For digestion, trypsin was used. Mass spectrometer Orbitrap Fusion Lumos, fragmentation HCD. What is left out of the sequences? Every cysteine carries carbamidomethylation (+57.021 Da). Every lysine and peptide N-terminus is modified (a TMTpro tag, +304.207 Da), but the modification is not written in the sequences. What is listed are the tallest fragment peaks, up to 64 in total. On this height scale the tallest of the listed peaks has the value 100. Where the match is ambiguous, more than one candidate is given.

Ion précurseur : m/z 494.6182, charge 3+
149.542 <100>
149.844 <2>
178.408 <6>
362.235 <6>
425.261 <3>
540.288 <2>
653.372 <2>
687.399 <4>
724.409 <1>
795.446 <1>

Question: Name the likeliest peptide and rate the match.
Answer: GPLDAALDHLR (confidence 90%)

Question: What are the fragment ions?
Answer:
b1 362.235
y3 425.261
y4 540.288
y5 653.372
b4 687.399
y6 724.409
y7 795.446

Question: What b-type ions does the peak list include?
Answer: b1 and b4.

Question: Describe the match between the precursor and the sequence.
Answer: The mass error is +0.3 ppm, as the calculated m/z is 494.6180.

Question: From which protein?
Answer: Kinesin-like protein KIF1A (KIF1A, Q12756), residues 985 to 995.